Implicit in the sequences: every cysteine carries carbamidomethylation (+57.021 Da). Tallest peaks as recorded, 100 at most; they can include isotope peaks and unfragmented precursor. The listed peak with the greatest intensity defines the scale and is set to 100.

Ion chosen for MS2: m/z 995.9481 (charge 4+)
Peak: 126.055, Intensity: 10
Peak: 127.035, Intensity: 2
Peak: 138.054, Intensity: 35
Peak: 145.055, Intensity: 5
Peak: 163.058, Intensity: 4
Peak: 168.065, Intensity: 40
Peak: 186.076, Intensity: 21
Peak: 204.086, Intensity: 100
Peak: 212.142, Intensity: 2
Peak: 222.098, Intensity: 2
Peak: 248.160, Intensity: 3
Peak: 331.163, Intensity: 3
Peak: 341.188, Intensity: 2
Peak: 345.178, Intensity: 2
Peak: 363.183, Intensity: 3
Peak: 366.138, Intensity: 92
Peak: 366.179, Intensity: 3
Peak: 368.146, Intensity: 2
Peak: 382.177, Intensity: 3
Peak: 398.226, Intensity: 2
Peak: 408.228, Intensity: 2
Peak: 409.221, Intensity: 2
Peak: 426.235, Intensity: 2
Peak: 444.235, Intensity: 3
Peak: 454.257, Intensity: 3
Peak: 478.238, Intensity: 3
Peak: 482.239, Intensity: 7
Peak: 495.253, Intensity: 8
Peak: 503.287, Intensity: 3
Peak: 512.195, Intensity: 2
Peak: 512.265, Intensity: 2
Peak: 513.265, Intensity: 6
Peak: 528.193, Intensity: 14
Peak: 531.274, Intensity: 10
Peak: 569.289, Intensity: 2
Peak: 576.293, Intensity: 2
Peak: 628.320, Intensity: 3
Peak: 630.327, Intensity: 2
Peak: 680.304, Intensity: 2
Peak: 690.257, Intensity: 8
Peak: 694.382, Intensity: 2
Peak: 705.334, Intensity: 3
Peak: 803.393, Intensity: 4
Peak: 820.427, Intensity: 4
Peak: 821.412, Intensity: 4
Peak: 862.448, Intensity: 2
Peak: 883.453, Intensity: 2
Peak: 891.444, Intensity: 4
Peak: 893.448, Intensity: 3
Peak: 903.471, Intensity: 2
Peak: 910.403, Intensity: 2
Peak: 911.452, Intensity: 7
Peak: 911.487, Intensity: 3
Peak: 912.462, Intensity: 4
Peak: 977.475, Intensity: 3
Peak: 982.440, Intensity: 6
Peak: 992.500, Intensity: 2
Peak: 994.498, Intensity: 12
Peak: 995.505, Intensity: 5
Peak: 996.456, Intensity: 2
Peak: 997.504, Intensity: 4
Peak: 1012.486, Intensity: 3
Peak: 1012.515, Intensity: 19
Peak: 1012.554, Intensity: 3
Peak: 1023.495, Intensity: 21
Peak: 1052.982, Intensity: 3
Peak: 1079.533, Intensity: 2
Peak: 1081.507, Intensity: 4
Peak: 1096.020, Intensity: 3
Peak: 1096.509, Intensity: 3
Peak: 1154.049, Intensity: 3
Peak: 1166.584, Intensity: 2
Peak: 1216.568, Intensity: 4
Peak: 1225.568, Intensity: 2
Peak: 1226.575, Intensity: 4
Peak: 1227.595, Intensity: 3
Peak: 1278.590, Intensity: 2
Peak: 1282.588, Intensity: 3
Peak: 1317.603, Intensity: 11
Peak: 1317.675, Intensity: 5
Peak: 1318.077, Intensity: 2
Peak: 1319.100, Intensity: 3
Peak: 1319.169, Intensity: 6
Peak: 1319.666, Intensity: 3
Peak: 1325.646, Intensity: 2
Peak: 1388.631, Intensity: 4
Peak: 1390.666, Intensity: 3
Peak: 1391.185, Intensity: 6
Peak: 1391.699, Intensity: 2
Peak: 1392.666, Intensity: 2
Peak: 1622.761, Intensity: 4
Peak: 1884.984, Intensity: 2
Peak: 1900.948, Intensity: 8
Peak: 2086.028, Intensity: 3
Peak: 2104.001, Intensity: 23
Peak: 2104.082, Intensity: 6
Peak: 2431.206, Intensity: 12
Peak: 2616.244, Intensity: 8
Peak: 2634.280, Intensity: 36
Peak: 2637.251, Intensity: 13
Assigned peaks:
138.054 → HexNAc fragment
168.065 → HexNAc-2H2O
186.076 → HexNAc-H2O
204.086 → HexNAc
248.160 → y2
331.163 → b4
345.178 → y3-H2O
363.183 → y3
366.138 → HexHexNAc
426.235 → b5-H2O
482.239 → int(PPWT)
512.195 → HexHexNAcFuc
513.265 → b6-H2O
528.193 → Hex2HexNAc
531.274 → b6
576.293 → y5
628.320 → b7
803.393 → y7-NH3
820.427 → y7
893.448 → b9-H2O
911.452 → b9
912.462 → b9 M+1
1012.515 → b10
1079.533 → y9
1166.584 → b12
1390.666 → Y1+Fuc^2
1900.948 → y17
2431.206 → Y0
2634.280 → Y1
Putative peptide: SVGSLSPPWTPGSVCVPFVNDTK with an N-glycan of about 1550 Da, composition not settled (good, 90%)

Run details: The sample derives from Schistosoma haematobium. Sample details: run type: fraction series; strain: Egyptian strain; extract: OFFGEL fraction, trypsin digest; fraction: 9. The protease here was trypsin. MS used: TripleTOF 5600.